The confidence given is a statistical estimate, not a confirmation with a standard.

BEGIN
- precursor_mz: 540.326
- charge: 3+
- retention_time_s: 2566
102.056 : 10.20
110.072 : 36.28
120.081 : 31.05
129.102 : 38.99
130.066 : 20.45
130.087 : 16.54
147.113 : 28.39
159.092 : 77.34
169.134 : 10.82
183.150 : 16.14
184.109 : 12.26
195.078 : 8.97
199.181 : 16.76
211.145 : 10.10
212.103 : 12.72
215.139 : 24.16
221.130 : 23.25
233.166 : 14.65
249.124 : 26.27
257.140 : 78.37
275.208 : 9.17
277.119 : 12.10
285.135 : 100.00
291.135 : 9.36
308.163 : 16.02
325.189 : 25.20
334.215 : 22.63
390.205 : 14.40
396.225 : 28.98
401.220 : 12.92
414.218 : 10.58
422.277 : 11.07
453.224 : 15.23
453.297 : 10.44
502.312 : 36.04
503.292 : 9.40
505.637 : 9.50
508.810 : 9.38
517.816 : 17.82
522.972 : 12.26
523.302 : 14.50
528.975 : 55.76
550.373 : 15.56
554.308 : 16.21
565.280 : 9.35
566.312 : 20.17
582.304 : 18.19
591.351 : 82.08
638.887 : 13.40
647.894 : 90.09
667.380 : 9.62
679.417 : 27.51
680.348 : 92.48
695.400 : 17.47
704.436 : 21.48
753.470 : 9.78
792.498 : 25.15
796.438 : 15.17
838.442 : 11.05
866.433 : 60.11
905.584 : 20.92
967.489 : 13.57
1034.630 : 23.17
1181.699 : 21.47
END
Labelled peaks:
m/z 147.113: y_1
m/z 275.208: y_2
m/z 422.277: y_3
m/z 550.373: y_4
m/z 679.417: y_5
m/z 792.498: y_6
m/z 905.584: y_7
m/z 453.297: y_7++
m/z 1034.630: y_8
m/z 517.816: y_8++
m/z 1181.699: y_9
m/z 591.351: y_9++
m/z 647.894: y_10++
m/z 704.436: y_11++
m/z 502.312: y_12+++
m/z 212.103: b_2
m/z 325.189: b_3
m/z 129.102: y_1-H2O
m/z 130.087: y_1-NH3
m/z 508.810: y_8-H2O++
m/z 638.887: y_10-H2O++
m/z 195.078: b_2-NH3
m/z 308.163: b_3-NH3
m/z 184.109: a_2
m/z 390.205: int(IFE)
m/z 503.292: int(LIFE)
m/z 102.056: E immonium
m/z 120.081: F immonium
Putative peptide: NPLIFELLEKFKK - confident
Chemical formula: C79H127N17O19
Explained intensity: 41%
Bonds covered: 12 of 12
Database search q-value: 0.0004
Protein: YcaO domain-containing protein (MMP1056, Q6LYD5)
Order not shown by the fragments: none

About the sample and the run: The study's record names Nitratidesulfovibrio vulgaris str. Hildenborough and Methanococcus maripaludis S2. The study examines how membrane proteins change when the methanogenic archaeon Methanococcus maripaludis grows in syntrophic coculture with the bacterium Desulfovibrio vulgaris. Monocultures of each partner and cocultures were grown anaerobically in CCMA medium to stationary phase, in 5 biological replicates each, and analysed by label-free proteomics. Sample details: treatment: monoculture; material: whole cells; medium: CCMA medium, anaerobic, 37 °C; time: stationary phase. Proteolysis was carried out with trypsin. MS/MS on Orbitrap Exploris 480, fragmentation by HCD.